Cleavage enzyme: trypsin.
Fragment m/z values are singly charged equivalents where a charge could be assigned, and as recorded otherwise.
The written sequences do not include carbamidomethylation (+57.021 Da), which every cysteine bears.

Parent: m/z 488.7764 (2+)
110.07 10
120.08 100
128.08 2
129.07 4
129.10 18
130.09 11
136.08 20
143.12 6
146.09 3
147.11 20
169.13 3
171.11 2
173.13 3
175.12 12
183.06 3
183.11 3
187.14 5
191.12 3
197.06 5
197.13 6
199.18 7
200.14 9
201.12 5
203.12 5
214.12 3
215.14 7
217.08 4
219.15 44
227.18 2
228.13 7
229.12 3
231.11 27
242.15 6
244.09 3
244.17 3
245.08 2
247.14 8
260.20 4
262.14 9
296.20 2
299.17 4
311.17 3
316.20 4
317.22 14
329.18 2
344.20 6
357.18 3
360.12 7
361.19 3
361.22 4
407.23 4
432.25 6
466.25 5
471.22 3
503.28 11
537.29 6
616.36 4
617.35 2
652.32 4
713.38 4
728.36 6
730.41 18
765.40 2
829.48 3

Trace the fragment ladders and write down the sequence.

For precursor m/z 488.7764 and charge 2+: neutral mass 975.538 Da.

y series, reading in from the C-terminus, initial value water plus a proton (19.018):
y1 147.11: +128.09 = K
y2 260.20: +113.09 = L/I
y3 317.22: +57.02 = G
y4 432.25: +115.03 = possibly D
y5 503.28: +71.03 = A
y6 616.36: +113.08 = L/I
y7 730.41: +114.05 = N
y8 829.48: +99.07 = V
Step from the last y ion to MH+: 147.07 = F

The b ions, taken from the N-terminus, build up from a proton (1.007):
b2 247.14: +246.13 = a gap, perhaps F + V
b3 361.19: +114.05 = N

Result: FVNLA[115.03]GLK, incomplete where a mass is shown. Any L could be I.

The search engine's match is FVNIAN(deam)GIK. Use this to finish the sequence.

N(deam) weighs 115.027, for the gap of 115.03.
The whole peptide comes to 975.539 Da, against 975.538 measured.

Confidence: firm, 99%
Peaks accounted for: y1 147.11, y2 260.20, y3 317.22, y4 432.25, y5 503.28, y6 616.36, y7 730.41, y8 829.48, b2 247.14, b3 361.19, y1-H2O 129.10, y1-NH3 130.09, y7-NH3 713.38, a2 219.15, int GI-CO 143.12, int GI 171.11, int NI-CO 200.14, int VN 214.12, int NI 228.13, int AN(deam)G 244.09, int NIA 299.17, int IAN(deam)G 357.18, imm. F 120.08